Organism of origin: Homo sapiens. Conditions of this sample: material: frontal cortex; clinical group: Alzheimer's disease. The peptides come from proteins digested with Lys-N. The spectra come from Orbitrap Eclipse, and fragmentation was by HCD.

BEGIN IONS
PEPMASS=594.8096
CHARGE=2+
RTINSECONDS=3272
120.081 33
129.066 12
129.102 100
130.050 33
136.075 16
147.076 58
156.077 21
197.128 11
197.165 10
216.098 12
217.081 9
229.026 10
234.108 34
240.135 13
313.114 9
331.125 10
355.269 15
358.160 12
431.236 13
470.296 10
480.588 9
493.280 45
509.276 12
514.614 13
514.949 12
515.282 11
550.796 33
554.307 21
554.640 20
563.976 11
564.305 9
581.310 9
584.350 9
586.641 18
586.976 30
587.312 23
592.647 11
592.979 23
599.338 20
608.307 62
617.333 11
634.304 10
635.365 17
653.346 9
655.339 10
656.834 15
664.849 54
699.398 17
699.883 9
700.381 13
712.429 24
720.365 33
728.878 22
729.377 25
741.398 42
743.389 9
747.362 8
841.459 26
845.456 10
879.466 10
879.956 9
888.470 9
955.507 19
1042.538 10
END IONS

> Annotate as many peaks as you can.
y1+ +Q (147.076), y2+ +S (234.108), b3+ +KLI (355.269), b4+ +D (470.296), b5+ +E (599.338), b6+ +L (712.429), b7+ +E (841.459), b8+ +N (955.507), b9+ +S (1042.538), y1-H2O+ (129.066), y1-NH3+ (130.050), y2-H2O+ (216.098), y2-NH3+ (217.081), y3-NH3+ (331.125), internal-IDE (358.160)

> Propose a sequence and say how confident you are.
1. KLIDELENSQ	99%

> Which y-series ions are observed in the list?
y1 and y2.

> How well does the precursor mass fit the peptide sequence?
Calculated m/z: 594.8090; error: +1.1 ppm.

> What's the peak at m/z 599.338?
The ion b5+ accounts for m/z 599.338: the first 5 residues (KLIDE), charge 1+.

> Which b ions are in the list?
b3, b4, b5, b6, b7, b8 and b9.